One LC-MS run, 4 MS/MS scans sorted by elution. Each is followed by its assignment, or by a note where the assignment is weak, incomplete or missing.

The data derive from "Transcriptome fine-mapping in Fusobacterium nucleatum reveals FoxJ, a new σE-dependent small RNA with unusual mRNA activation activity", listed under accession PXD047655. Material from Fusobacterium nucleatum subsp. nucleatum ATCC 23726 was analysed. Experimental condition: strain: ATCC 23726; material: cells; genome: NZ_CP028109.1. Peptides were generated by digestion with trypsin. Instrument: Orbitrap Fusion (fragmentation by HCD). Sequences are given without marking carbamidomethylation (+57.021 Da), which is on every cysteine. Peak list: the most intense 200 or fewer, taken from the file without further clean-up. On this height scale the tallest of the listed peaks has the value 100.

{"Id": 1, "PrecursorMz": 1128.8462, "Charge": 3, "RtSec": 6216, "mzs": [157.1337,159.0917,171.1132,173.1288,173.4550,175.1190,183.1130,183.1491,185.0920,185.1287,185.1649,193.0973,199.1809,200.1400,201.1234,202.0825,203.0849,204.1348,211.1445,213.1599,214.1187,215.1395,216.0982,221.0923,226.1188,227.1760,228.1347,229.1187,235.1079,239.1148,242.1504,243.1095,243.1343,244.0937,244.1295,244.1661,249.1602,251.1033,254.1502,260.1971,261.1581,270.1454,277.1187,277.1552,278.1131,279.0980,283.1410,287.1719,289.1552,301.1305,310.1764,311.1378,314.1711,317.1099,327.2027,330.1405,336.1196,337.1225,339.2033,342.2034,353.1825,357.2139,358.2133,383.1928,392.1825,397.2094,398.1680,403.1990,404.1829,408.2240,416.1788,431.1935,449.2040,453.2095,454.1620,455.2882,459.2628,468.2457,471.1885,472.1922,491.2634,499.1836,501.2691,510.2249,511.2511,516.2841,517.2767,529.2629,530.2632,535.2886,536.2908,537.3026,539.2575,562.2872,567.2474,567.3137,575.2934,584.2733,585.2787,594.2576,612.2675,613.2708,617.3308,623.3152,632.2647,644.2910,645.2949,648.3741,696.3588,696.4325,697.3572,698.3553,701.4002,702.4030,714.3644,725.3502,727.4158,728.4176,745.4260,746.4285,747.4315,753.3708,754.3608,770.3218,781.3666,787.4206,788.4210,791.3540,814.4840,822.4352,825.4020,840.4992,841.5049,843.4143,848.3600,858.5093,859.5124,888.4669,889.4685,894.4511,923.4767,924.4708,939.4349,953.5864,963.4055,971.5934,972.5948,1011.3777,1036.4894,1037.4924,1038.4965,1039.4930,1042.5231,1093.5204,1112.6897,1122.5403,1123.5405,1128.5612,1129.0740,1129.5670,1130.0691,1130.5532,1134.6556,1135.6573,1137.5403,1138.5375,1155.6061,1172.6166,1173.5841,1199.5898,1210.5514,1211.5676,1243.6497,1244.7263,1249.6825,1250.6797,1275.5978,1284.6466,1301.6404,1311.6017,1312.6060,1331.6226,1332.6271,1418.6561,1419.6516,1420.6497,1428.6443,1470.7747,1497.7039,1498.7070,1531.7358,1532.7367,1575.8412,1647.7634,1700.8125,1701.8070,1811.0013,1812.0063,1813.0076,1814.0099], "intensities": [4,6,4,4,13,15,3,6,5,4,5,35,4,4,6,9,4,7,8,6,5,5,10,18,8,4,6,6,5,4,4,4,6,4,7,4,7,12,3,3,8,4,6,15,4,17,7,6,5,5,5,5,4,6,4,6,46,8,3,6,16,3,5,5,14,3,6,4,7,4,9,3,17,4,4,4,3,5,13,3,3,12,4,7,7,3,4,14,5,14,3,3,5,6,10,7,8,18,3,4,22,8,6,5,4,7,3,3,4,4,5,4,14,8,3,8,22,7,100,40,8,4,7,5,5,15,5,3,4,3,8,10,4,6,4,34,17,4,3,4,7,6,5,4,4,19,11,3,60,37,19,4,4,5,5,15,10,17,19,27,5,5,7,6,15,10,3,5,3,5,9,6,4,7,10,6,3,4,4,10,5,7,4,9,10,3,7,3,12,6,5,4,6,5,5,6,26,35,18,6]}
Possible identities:
#1 DGDKIDFGDYHFEVVDLSGHTPGQMGIYDR picked at isotope +1: strong, 90%
Marked peaks: y1 at 175.1190; b4-H2O at 398.1680; b4 at 416.1788; y3 at 453.2095; a5 at 501.2691; b5-H2O at 511.2511; b5 at 529.2629; b5 isotope at 530.2632; y5 at 623.3152; b11++ at 632.2647; b6 at 644.2910; b6 isotope at 645.2949; y6 at 754.3608; b13++ at 770.3218; b7 at 791.3540; y8 at 939.4349; b9 at 963.4055; y9 at 1036.4894; y9 isotope at 1037.4924; y9 2nd isotope at 1038.4965; y9 3rd isotope at 1039.4930; y10 at 1137.5403; y10 isotope at 1138.5375; y12 at 1331.6226; y12 isotope at 1332.6271; y13 at 1418.6561; y13 isotope at 1419.6516; y13 2nd isotope at 1420.6497; y14 at 1531.7358; y14 isotope at 1532.7367

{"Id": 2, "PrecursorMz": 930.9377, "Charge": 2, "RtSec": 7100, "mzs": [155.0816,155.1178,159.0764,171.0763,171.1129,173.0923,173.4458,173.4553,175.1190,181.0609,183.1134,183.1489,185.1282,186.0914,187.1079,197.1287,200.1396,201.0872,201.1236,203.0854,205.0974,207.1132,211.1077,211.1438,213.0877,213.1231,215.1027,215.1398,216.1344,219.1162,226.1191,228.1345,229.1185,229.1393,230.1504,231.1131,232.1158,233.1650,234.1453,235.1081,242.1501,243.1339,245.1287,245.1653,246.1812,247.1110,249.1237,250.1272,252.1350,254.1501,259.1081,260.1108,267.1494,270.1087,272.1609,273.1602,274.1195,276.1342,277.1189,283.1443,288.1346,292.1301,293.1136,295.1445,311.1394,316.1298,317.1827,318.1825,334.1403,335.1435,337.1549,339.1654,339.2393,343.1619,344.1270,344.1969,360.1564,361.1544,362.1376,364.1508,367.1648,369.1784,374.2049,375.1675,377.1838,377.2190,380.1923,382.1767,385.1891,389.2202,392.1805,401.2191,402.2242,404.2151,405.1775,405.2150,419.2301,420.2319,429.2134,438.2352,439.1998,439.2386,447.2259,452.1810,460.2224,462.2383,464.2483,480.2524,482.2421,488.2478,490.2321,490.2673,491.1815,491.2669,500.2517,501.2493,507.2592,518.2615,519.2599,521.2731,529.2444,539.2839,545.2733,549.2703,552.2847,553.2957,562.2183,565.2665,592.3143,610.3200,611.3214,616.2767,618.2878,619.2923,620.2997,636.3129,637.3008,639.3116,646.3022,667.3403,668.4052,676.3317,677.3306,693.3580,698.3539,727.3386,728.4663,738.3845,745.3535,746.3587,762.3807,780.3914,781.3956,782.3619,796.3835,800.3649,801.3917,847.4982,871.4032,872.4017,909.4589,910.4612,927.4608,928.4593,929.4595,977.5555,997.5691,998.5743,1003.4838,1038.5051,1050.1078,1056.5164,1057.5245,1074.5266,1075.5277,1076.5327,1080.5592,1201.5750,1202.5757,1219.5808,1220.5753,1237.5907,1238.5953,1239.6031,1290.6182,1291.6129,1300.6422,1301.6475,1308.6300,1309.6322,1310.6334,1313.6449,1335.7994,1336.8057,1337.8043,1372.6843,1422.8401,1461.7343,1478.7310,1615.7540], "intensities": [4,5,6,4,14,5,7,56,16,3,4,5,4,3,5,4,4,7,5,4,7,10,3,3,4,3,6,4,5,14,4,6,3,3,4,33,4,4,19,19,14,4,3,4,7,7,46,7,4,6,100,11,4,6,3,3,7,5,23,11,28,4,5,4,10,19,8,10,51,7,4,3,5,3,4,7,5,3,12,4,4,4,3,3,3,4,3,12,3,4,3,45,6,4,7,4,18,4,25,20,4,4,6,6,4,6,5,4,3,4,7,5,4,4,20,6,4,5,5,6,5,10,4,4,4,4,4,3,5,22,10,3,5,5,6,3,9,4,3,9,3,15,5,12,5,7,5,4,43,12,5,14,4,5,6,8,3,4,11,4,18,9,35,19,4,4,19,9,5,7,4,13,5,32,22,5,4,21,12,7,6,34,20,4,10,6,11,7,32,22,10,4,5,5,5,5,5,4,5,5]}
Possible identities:
#1 MVDEAIYELETYLDR picked at isotope +1: strong, 90%
Marked peaks: y1 at 175.1190; b2 at 231.1131; b2 isotope at 232.1158; y4-NH3 at 549.2703; y5 at 667.3403; y11++ at 693.3580; y6 at 796.3835; y7 at 909.4589; y7 isotope at 910.4612; y8 at 1038.5051; y9 at 1201.5750; y9 isotope at 1202.5757

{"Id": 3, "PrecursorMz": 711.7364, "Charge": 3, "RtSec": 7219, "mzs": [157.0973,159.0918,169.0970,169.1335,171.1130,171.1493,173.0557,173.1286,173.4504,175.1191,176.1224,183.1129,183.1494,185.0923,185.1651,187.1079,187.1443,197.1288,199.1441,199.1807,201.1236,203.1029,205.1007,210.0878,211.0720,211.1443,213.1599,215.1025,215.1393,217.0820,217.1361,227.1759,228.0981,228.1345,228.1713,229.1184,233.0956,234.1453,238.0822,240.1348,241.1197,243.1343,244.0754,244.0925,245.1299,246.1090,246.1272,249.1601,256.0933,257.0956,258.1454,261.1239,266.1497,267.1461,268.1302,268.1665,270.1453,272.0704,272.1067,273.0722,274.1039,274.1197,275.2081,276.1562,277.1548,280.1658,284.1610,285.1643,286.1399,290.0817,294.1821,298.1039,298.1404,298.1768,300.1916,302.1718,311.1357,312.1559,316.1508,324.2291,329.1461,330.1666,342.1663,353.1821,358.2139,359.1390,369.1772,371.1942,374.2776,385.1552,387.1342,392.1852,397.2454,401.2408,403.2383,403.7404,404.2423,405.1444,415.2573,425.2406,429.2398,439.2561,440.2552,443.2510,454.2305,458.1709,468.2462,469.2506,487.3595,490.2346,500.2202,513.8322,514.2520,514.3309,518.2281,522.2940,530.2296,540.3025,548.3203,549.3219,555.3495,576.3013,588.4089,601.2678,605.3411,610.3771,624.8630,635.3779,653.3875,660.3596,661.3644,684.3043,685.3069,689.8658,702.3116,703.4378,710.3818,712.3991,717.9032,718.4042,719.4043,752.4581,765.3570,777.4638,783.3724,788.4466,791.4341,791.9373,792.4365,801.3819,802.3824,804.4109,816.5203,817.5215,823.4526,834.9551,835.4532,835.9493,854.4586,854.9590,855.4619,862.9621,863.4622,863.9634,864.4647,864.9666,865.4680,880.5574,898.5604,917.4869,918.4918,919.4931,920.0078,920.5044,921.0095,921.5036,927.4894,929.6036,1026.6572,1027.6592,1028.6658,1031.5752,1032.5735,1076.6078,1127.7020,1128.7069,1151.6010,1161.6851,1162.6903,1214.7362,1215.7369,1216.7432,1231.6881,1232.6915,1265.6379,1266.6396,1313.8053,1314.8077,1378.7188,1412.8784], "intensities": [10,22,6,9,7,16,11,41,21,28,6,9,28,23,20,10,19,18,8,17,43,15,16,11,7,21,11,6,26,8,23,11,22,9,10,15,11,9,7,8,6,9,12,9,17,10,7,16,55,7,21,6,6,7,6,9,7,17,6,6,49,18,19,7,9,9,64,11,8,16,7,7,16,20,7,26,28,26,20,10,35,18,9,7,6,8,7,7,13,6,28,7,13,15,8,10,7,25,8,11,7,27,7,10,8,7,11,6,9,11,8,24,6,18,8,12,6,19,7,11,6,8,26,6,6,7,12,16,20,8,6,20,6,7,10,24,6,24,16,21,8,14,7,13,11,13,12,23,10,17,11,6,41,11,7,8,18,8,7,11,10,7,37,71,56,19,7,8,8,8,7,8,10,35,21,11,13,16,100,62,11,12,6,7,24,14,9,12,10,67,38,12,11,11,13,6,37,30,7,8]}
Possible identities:
#1 N(deam)GTMITTVVSTPLLDTIVKK picked at isotope +1: strong, 90%
Marked peaks: b2 at 173.0557; a3 at 246.1090; b3-H2O at 256.0933; b3-H2O isotope at 257.0956; int STP-H2O at 268.1302; b3 at 274.1039; y2 at 275.2081; int TTV-H2O at 284.1610; int TTV-H2O isotope at 285.1643; int STP at 286.1399; int TVV at 300.1916; int TTV at 302.1718; int LDT-H2O at 312.1559; int PLL at 324.2291; int LDT at 330.1666; y3 at 374.2776; b4-H2O at 387.1342; int TTVV at 401.2408; b4 at 405.1444; int ITTV at 415.2573; int PLLD at 439.2561; int PLLD isotope at 440.2552; int LLDT at 443.2510; y4 at 487.3595; a5 at 490.2346; b5-H2O at 500.2202; y9++ at 513.8322; y9++ isotope at 514.3309; b5 at 518.2281; int PLLDT at 540.3025; y10-H2O++ at 555.3495; y5 at 588.4089; b6-H2O at 601.2678; int PLLDTI at 653.3875; b7-H2O at 702.3116; y6 at 703.4378; b8-H2O at 801.3819; b8-H2O isotope at 802.3824; y7 at 816.5203; y7 isotope at 817.5215; y8 at 929.6036; y9 at 1026.6572; y9 isotope at 1027.6592; y9 2nd isotope at 1028.6658; y10 at 1127.7020; y10 isotope at 1128.7069; y11 at 1214.7362; y11 isotope at 1215.7369; y11 2nd isotope at 1216.7432; y12 at 1313.8053; y12 isotope at 1314.8077; y13 at 1412.8784

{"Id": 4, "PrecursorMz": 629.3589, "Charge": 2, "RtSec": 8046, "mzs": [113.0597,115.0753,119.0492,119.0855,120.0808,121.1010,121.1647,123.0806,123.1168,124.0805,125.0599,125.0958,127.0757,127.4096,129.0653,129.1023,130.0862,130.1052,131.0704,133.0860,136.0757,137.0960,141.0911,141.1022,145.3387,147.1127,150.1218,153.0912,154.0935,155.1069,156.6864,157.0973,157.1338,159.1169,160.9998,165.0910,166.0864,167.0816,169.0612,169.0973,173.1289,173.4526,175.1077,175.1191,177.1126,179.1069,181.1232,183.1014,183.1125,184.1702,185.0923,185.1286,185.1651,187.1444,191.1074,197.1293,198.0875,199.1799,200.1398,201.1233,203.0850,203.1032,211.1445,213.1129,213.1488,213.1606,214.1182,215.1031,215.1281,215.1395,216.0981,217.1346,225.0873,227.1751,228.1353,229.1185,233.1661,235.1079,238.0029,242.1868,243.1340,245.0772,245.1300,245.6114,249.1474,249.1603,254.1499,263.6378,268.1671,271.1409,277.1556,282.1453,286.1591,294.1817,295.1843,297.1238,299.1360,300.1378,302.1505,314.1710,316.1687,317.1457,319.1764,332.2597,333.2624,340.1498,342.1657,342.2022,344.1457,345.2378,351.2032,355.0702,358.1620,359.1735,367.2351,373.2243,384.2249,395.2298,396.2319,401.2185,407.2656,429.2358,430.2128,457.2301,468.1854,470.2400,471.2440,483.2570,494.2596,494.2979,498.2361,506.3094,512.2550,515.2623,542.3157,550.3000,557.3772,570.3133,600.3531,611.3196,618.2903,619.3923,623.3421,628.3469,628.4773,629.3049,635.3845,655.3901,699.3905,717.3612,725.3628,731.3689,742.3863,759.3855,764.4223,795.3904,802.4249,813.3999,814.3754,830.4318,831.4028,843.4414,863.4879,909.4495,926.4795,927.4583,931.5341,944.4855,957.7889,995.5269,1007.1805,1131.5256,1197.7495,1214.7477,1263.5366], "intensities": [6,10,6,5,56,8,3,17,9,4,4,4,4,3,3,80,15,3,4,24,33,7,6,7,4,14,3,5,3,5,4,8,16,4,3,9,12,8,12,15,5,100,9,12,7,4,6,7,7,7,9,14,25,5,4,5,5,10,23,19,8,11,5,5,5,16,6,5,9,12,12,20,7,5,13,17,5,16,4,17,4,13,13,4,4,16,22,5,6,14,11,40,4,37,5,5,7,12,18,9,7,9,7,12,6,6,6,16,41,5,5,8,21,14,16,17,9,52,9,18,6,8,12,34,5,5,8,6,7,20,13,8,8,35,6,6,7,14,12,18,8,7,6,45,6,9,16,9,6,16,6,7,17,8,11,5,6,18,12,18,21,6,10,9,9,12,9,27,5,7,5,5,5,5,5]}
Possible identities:
#1 AN(-nh3)LIVEDLLKF: moderate, 70%
Marked peaks: imm. F at 120.0808; y1 at 166.0864; b2 at 169.0612; a3 at 254.1499; y2-NH3 at 277.1556; b3 at 282.1453; y2 at 294.1817; y2 isotope at 295.1843; a4 at 367.2351; b4 at 395.2298; b4 isotope at 396.2319; y3 at 407.2656; b5 at 494.2979; b6 at 623.3421; y6 at 764.4223; y7 at 863.4879